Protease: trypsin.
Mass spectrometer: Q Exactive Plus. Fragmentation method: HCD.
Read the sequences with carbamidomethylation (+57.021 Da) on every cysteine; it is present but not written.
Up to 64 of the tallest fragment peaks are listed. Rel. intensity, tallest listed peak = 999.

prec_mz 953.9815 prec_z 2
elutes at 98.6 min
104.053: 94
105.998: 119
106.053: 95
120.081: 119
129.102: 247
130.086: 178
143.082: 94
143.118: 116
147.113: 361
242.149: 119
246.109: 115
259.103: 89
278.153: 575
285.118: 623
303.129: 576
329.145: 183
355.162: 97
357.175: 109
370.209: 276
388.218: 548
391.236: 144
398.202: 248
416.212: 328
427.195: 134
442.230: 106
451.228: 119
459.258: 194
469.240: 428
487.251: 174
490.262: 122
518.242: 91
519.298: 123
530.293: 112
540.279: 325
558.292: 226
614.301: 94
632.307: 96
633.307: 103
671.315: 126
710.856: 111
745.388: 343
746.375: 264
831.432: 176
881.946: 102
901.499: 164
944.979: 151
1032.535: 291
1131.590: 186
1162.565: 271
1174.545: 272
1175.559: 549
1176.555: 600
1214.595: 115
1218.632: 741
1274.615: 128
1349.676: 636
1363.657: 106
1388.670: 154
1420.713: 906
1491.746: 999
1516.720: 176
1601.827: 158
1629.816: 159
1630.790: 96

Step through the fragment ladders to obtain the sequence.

The precursor sits at m/z 953.9815 with charge 2+, so the neutral mass is 1905.948 Da.

y series | from C-terminus | start H2O + H+ (19.018):
y1 147.113: +128.095 = K
y2 278.153: +131.040 = M
y3 391.236: +113.083 = L/I
y4 519.298: +128.062 = Q
y6 745.388: +226.090 = a gap consistent with E + P
y7 901.499: +156.111 = R
y8 1032.535: +131.036 = M
y9 1131.590: +99.055 = V
y10 1218.632: +87.042 = S
y11 1349.676: +131.044 = M
y12 1420.713: +71.037 = A
y13 1491.746: +71.033 = A
Step from the final y ion to the whole peptide (MH+): 415.21 = an unassigned stretch

b ladder, starting at 1.007 for a proton, read from the N-terminus:
b? 246.109: +245.102 = a gap consistent with M + N
b? 303.129: +57.020 = G
b? 416.212: +113.083 = L/I
b? 487.251: +71.039 = A
b? 558.292: +71.041 = A
b? 1162.565: +604.273 = an unassigned stretch
b? 1388.670: +226.105 = a gap consistent with E + P
b? 1516.720: +128.050 = Q
b? 1629.816: +113.096 = L/I
From the final b ion to the full peptide (MH+, water subtracted): 259.13 = a gap consistent with K + M

Sequence with mass gaps: <gap 245.102>GLAAMSVMR<gap 226.105>QLMK. L is written for L/I.

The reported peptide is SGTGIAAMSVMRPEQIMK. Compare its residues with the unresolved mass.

SGT accounts for the 245.102 gap (calc. 245.101).
PE accounts for the 226.105 gap (calc. 226.095).
The whole peptide comes to 1905.947 Da, against 1905.948 measured.

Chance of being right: 0.99
Matched peaks:
y1 +K 147.113
y2 +M 278.153
y3 +I 391.236
y4 +Q 519.298
y6 +PE 745.388
y7 +R 901.499
y8 +M 1032.535
y9 +V 1131.590
y10 +S 1218.632
y11 +M 1349.676
y12 +A 1420.713
y12²⁺ 710.856
y13 +A 1491.746
y13²⁺ 746.375
y15²⁺ +GI 831.432
y16²⁺ +T 881.946
b3 +SGT 246.109
b4 +G 303.129
b5 +I 416.212
b6 +A 487.251
b7 +A 558.292
b12 1162.565
b14 +PE 1388.670
b15 +Q 1516.720
b16 +I 1629.816
y1-H2O 129.102
y1-NH3 130.086
b4-H2O 285.118
b5-H2O 398.202
b6-H2O 469.240
b7-H2O 540.279
b8-H2O 671.315
a5 388.218
a6 459.258
a7 530.293
precursor-H2O²⁺ 944.979
internal PEQ 355.162
imm M 104.053
Probable co-eluting peptide: AAVDAGFVPNDMQVGQTGK, charge 2, m/z 952.96; its peaks: b2 143.082, b3 242.149, b4 357.175, y5 490.262, b7 632.307, y11 1174.545